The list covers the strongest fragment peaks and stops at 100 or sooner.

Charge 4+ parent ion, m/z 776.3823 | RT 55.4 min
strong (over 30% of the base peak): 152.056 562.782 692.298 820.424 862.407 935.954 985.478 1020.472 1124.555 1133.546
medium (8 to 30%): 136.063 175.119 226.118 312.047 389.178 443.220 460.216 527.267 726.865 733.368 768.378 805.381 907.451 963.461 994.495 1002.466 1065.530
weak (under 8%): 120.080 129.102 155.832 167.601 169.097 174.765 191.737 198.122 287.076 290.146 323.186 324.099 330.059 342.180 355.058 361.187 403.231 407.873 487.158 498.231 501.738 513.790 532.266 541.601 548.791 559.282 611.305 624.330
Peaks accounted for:
  175.119 y1 +R
  290.146 y2 +D
  403.231 y3 +L
  532.266 y4 +E
  692.298 y5 +C[Carbamidomethyl]
  805.381 y6 +L
  862.407 y7 +G
  963.461 y8 +T
  1020.472 y9 +G
  1133.546 y10 +L
  443.220 b8^2+
  527.267 b10^2+ +PA
  1124.555 b11 +A
  562.782 b11^2+
  611.305 b12^2+ +P
  407.873 b12^3+
  733.368 b14^2+ +PF
  907.451 b18^2+
  935.954 b19^2+ +G
  985.478 b20^2+ +V
  1002.466 y9-H2O
  501.738 y9-H2O^2+
  323.186 b3-H3PO4
  513.790 b11-H3PO4^2+
  768.378 b15-NH3^2+
  169.097 internal-PA
  342.180 internal-PPF
  120.080 immonium F
Plausible peptides:
#1 PRS[Phospho]PKPAAPAAPPFSSSSGVLGTGLC[Carbamidomethyl]ELDR - 0.99
Mods: phosphorylation on S3 and carbamidomethylation on C26
Formula: C131H213N38O45PS
Monoisotopic mass: 3101.5005 Da
Error: -0.1 ppm
Intensity explained: 63%
Bond coverage: 17 of 29
Source protein: Transforming growth factor beta-1-induced transcript 1 protein (TGFB1I1, O43294)
Protein positions: 66-95

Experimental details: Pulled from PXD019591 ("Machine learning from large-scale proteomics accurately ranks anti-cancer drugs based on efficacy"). The sample was taken from Homo sapiens. Experimental condition: material: cancer cell line. The digesting enzyme was trypsin. Recorded on Q Exactive Plus.